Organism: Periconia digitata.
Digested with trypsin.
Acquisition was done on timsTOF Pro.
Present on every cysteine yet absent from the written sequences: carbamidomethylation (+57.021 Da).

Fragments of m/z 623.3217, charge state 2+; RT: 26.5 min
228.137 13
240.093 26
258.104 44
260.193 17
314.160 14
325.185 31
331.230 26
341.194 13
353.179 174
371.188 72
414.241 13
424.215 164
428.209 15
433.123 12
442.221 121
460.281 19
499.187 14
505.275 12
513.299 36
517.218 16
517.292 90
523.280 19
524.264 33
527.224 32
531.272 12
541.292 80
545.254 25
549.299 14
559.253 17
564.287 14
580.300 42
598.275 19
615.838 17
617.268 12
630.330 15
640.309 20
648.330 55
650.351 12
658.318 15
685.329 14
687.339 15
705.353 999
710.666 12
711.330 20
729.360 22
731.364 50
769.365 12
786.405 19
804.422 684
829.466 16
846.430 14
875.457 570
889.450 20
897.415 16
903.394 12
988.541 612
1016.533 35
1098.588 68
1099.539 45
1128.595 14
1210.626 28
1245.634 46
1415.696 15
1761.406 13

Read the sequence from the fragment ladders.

The precursor's neutral mass is 1244.629 Da, given m/z 623.3217 and charge 2+.

Starting from water plus a proton (19.018), the y series reads from the C-terminus:
y2 260.193: +241.175 = perhaps K + L/I (order unknown)
y3 331.230: +71.037 = A
y 517.292: +186.062 = perhaps W, or A + D, or E + G (order unknown)
y 648.330: +131.038 = M
y 705.353: +57.023 = G
y 804.422: +99.069 = V
y 875.457: +71.035 = A
y 988.541: +113.084 = L/I
From the final y ion to the whole peptide (MH+): 257.10 = perhaps C(+57.02) + P, or E + Q (order unknown)

Start at 1.007 (a proton) and follow the b series from the N-terminus:
b2 258.104: +257.097 = perhaps A + W, or C(+57.02) + P, or E + Q (order unknown)
b3 371.188: +113.084 = L/I
b4 442.221: +71.033 = A
b5 541.292: +99.071 = V
b7 729.360: +188.068 = perhaps G + M, or S + T (order unknown)
b 1099.539: +370.179 = an unassigned stretch
Delta (MH+ - H2O - last b): 128.09 = K

Across the two ladders, b 1099.539 to the complement of y 260.193: 113.09 = L/I

These steps get as far as (257.097 Da)LAVGM(186.062 Da)ALK, leaving the gaps open. Each L may be isoleucine.

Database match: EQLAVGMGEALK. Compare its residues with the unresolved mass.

EQ accounts for the 257.097 gap (calc. 257.101).
GE accounts for the 186.062 gap (calc. 186.064).
Peptide mass: 1244.643 Da (calculated).

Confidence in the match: confident, 99%
Fragment matches: 240.09: b2-H2O, 258.10: b2, 260.19: y2, 331.23: y3, 353.18: y7^2+, 371.19: b3, 424.22: b4-H2O, 442.22: b4, 513.30: a5, 517.29: y5, 523.28: b5-H2O, 524.26: b5-NH3, 541.29: b5, 580.30: b6-H2O, 630.33: y6-H2O, 648.33: y6, 687.34: y7-H2O, 705.35: y7, 729.36: b7, 786.41: y8-H2O, 804.42: y8, 875.46: y9, 897.42: b9-H2O, 988.54: y10, 1098.59: y11-H2O, 1099.54: b11, 1245.63: prec